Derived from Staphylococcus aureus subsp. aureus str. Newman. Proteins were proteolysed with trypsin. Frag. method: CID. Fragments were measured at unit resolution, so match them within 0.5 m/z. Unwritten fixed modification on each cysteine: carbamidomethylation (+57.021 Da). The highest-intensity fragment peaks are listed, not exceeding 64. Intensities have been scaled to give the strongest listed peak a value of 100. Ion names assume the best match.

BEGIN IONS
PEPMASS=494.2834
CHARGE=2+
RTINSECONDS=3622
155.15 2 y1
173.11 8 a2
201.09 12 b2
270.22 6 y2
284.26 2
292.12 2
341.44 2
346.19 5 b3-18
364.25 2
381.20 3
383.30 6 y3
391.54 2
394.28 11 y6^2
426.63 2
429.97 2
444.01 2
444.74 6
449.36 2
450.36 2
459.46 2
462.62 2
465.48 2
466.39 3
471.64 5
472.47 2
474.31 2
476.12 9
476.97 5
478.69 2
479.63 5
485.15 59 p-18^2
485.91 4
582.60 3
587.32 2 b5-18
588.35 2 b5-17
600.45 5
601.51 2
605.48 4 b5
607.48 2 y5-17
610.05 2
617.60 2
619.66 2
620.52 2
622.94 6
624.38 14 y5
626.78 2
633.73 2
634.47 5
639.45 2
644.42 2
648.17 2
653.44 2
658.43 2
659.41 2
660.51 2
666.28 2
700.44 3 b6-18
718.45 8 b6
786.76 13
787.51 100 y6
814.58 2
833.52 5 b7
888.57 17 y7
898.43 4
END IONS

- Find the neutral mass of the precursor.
  986.552 Da [(m/z − 1.00728) × 2].

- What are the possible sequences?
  {"VTYQLLDK[Label:13C(6)15N(2)]": 0.99}